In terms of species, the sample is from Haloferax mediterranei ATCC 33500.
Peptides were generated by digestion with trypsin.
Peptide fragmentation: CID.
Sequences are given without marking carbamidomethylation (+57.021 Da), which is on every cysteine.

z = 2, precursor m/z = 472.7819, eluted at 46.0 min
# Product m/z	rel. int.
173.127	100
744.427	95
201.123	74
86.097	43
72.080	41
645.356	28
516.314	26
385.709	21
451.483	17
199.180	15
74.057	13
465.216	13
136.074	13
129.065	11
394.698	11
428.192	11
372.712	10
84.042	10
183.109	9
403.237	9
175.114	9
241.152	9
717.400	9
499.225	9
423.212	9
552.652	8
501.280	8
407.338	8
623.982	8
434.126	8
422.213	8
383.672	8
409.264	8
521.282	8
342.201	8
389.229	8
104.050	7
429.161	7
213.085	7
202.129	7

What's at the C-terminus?
It is arginine (R).

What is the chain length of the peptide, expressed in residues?
Number of residues: 8.

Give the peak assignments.
403.237 = y3; 516.314 = y4; 645.356 = y5; 744.427 = y6; 372.712 = y6^2; 201.123 = b2; 173.127 = a2; 342.201 = int VEL; 72.080 = immonium V; 86.097 = immonium L/I; 202.129 = b2 isotope

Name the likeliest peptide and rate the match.
TVVELVER
Probability correct: 0.90

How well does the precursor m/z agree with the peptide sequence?
Compared with the calculated m/z (472.7742), the error amounts to +16.3 ppm.

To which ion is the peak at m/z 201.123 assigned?
Assignment for m/z 201.123: b2, i.e. the first 2 residues (TV), charge 1+.

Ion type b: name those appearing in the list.
b2.